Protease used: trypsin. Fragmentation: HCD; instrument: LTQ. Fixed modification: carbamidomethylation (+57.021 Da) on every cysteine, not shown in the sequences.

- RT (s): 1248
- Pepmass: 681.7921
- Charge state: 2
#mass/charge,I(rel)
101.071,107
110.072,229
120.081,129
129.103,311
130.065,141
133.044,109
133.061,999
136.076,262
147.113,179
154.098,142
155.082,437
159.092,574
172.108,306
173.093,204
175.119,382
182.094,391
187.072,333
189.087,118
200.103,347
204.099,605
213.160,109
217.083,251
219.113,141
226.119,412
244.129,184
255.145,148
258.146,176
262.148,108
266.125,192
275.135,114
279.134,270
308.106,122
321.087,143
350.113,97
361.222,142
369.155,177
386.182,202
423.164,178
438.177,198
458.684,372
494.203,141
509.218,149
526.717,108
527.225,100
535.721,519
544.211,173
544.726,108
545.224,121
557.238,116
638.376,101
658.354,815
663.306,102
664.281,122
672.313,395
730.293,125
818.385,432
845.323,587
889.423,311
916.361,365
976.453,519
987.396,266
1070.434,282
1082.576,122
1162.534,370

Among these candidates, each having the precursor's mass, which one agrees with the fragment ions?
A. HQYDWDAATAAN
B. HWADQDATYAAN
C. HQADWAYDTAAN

A; HQYDWDAATAAN. The b and y ions that match come to 13 for A, 4 for B and 7 for C.

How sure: firm, 99%
Fragment matches:
m/z 101.071: imm Q
m/z 110.072: imm H
m/z 133.061: y1
m/z 136.076: imm Y
m/z 159.092: imm W
m/z 187.072: y2-NH3
m/z 204.099: y2
m/z 226.119: internal AAT-H2O
m/z 244.129: internal AAT
m/z 266.125: b2
m/z 275.135: y3
m/z 423.164: b6(2+)
m/z 458.684: b7(2+)
m/z 494.203: b8(2+)
m/z 535.721: b9-H2O(2+)
m/z 544.211: b4
m/z 544.726: b9(2+)
m/z 545.224: b9(2+) isotope
m/z 730.293: b5
m/z 845.323: b6
m/z 916.361: b7
m/z 987.396: b8
m/z 1070.434: b9-H2O